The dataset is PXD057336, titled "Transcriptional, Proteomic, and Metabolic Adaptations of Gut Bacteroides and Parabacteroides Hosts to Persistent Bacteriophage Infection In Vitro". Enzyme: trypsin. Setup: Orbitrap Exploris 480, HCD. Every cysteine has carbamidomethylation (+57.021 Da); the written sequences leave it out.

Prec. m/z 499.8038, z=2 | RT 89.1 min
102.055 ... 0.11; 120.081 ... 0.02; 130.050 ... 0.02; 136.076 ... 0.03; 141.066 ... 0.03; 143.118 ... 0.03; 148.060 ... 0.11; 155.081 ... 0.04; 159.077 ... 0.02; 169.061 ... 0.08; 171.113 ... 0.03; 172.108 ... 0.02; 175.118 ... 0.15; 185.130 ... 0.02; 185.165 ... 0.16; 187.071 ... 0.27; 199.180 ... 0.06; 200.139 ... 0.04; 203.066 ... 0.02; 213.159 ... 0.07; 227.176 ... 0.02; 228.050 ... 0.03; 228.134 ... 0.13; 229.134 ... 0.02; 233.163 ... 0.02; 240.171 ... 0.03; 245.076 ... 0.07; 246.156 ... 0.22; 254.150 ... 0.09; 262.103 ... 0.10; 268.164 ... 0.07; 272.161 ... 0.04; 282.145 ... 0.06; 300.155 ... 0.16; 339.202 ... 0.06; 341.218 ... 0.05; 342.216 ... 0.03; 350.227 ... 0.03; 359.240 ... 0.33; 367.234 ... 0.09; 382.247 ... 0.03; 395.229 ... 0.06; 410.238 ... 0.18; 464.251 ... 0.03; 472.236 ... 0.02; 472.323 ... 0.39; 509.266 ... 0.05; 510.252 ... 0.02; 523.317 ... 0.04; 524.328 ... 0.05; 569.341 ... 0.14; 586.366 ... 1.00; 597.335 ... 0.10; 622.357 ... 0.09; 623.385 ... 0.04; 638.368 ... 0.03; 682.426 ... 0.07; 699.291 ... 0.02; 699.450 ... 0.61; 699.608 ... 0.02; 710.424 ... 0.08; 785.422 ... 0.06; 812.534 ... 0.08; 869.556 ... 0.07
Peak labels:
175.12 y1
246.16 y2
359.24 y3
472.32 y4
586.37 y5
699.45 y6
350.23 y6++
812.53 y7
869.56 y8
187.07 b2
300.16 b3
342.22 y3-NH3
569.34 y5-NH3
682.43 y6-NH3
169.06 b2-H2O
282.15 b3-H2O
395.23 b4-H2O
509.27 b5-H2O
510.25 b5-NH3
622.36 b6-H2O
102.06 a1
159.08 a2
272.16 a3
143.12 GL-CO internal
171.11 GL internal
185.13 LA internal
199.18 LL-CO internal
200.14 LN-CO internal
227.18 LL internal
228.13 LN internal
341.22 LLN internal
Best candidate: EGLLNLLAR
Match confidence: near certain, 99%
Not ruled out: none in contention
Theoretical neutral mass: 997.5920 Da
Cleavages seen: 8 of 8
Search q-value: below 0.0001
Measured neutral mass: 997.593 Da
Stretches of unproven order: none